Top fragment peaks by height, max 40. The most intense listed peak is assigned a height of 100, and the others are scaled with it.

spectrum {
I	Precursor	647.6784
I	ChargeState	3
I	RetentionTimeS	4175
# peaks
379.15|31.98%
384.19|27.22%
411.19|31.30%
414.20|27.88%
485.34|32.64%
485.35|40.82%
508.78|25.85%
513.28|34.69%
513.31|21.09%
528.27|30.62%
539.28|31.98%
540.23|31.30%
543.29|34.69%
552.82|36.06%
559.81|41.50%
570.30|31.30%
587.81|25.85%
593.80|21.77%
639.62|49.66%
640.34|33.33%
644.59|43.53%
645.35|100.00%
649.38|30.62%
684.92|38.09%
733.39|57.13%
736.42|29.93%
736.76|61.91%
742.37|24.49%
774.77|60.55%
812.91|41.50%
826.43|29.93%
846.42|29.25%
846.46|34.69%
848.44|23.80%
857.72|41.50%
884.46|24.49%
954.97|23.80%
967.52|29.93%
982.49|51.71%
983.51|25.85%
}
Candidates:
#1 GVQEIGELVGLNSVELER	90%
Calculated mass: 1940.0215 Da
Error: -4.2 ppm
Share of listed intensity explained: 19%
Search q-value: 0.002
Protein match: Unconventional myosin-Ia (MYO1A, P10568)
Position in protein: 298-315
Measured neutral mass: 1940.013 Da
Residues the ladder does not order: G1-E4, I5-L8, G10-L11, N12-S13, V14-R18
What each peak is:
m/z 414.20: b4
m/z 508.78: y9^2+
m/z 528.27: y4-18
m/z 645.35: y5
m/z 826.43: b8
m/z 846.42: y7
m/z 884.46: y16-17^2+

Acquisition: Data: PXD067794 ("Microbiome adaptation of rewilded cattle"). In terms of species, the sample is from Bos taurus. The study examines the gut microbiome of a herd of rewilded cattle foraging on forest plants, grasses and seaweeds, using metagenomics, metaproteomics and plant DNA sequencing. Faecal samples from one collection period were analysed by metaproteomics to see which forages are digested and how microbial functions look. Digestion of the proteins employed trypsin. Tandem mass spectra were obtained on timsTOF Pro.